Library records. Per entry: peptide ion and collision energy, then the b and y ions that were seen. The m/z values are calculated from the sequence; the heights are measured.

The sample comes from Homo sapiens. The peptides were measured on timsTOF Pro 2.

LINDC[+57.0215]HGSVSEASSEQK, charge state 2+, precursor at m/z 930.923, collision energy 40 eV
```
404.214	94 = y3
753.335	75 = b6
1051.490	18 = y10
1108.512	37 = y11
1245.571	55 = y12
1457.633	100 = b14
```

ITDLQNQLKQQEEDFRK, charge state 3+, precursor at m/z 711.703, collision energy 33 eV
```
450.282	49 = y3
724.878	100 = y11^2+
781.900	43 = y12^2+
845.929	38 = y13^2+
902.471	62 = y14^2+
959.984	96 = y15^2+
993.998	39 = b16^2+
1010.508	52 = y16^2+
```

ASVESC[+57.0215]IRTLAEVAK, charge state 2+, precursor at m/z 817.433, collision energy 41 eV
```
218.150	93 = y2
317.218	69 = y3
446.261	100 = y4
517.298	64 = y5
630.382	83 = y6
731.430	36 = y7
887.531	47 = y8
1117.567	27 = b10
1188.604	50 = b11
1317.647	85 = b12
1416.715	39 = b13
1487.752	61 = b14
```

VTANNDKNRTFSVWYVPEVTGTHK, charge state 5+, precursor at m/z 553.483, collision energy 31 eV
```
386.203	25 = b4
434.730	100 = y8^2+
442.241	10 = y4
507.260	14 = b9^2+
543.289	57 = y5
557.784	52 = b10^2+
615.273	30 = b6
642.357	64 = y6
674.834	55 = b12^2+
708.370	25 = y12^2+
724.368	51 = b13^2+
743.368	18 = b7
771.400	38 = y7
868.452	44 = y8
898.939	38 = b15^2+
948.474	44 = b16^2+
967.521	45 = y9
```

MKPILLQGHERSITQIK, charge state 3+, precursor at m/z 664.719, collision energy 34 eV
```
260.143	10 = b2
260.197	7 = y2
388.255	11 = y3
489.303	7 = y4
556.315	6 = y9^2+
574.318	9 = b10^2+
584.825	25 = y10^2+
602.387	9 = y5
648.855	20 = y11^2+
689.419	3 = y6
696.448	3 = b6
705.397	41 = y12^2+
761.939	14 = y13^2+
818.481	19 = y14^2+
845.520	8 = y7
866.980	18 = b15^2+
867.007	100 = y15^2+
931.055	13 = y16^2+
974.563	14 = y8
1018.587	8 = b9
1111.622	3 = y9
1168.643	3 = y10
1296.702	13 = y11
```

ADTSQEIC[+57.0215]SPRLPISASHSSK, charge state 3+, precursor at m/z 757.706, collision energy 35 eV
```
375.151	74 = b4
457.241	70 = y9^2+
503.210	100 = b5
616.305	57 = y6
632.252	38 = b6
640.359	91 = y12^2+
679.822	66 = b12^2+
683.875	96 = y13^2+
728.348	35 = b13^2+
763.891	74 = y14^2+
820.433	72 = y15^2+
884.954	64 = y16^2+
905.367	38 = b8
913.474	39 = y9
948.983	64 = y17^2+
992.499	54 = y18^2+
1043.023	64 = y19^2+
```

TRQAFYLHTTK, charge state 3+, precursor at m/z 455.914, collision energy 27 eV
```
248.160	46 = y2
349.208	60 = y3
381.711	58 = y6^2+
384.195	26 = b6^2+
386.215	40 = b3
440.737	50 = b7^2+
455.245	65 = y7^2+
457.252	52 = b4
486.267	65 = y4
509.267	51 = b8^2+
599.351	53 = y5
604.320	100 = b5
610.315	13 = b10^2+
762.414	4 = y6
767.383	49 = b6
880.468	34 = b7
909.483	31 = y7
1017.526	37 = b8
```

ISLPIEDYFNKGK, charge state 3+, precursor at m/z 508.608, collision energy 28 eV
```
204.134	43 = y2
446.272	85 = y4
500.740	100 = y8^2+
557.282	56 = y9^2+
593.341	68 = y5
605.809	99 = y10^2+
705.867	54 = y12^2+
756.404	35 = y6
871.431	31 = y7
931.477	25 = b8
1000.473	27 = y8
1113.557	52 = y9
1210.610	38 = y10
```

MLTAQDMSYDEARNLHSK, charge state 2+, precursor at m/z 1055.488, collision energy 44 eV
```
484.288	100 = y4
660.302	72 = b6
791.343	58 = b7
954.512	40 = y8
1069.538	33 = y9
1156.465	40 = b10
1232.602	42 = y10
1319.634	53 = y11
```

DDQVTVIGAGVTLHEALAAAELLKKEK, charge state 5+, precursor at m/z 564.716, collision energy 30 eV
```
458.188	74 = b4
532.345	73 = y4
758.513	61 = y6
883.015	63 = y16^2+
887.556	57 = y7
899.447	17 = b9
961.060	59 = y18^2+
1025.089	89 = y20^2+
1029.630	43 = y9
1055.537	95 = b11
1081.631	100 = y21^2+
```

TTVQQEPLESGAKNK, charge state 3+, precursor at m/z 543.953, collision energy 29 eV
```
430.230	43 = b4
472.264	44 = y9^2+
517.309	53 = y5
604.341	55 = y6
664.844	100 = y12^2+
687.331	46 = b6
714.378	69 = y13^2+
733.384	36 = y7
742.373	49 = b14^2+
764.902	57 = y14^2+
846.468	89 = y8
943.521	55 = y9
1072.563	41 = y10
1200.622	50 = y11
```

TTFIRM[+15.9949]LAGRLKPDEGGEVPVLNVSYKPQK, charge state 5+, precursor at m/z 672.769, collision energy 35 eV
```
372.224	44 = y3
375.711	42 = y6^2+
425.245	25 = y7^2+
475.760	29 = b8^2+
482.267	26 = y8^2+
500.319	22 = y4
538.809	37 = y9^2+
588.343	42 = y10^2+
636.869	40 = y11^2+
702.911	14 = b12^2+
750.414	65 = y6
751.437	28 = b13^2+
766.392	25 = b6
808.951	44 = b14^2+
849.483	34 = y7
872.467	100 = y16^2+
879.476	21 = b7
901.983	15 = b16^2+
929.981	42 = y17^2+
930.493	32 = b17^2+
963.526	36 = y8
978.507	29 = y18^2+
995.015	41 = b18^2+
1044.549	31 = b19^2+
1076.610	20 = y9
1093.075	29 = b20^2+
1142.609	25 = b21^2+
1175.678	21 = y10
1199.152	30 = b22^2+
```

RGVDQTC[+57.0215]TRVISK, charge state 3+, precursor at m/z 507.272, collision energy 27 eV
```
428.225	47 = b4
537.759	87 = b9^2+
556.284	44 = b5
587.293	90 = b10^2+
604.309	48 = y10^2+
643.835	82 = b11^2+
657.331	91 = b6
687.351	100 = b12^2+
703.446	84 = y6
918.410	63 = b8
964.524	7 = y8
```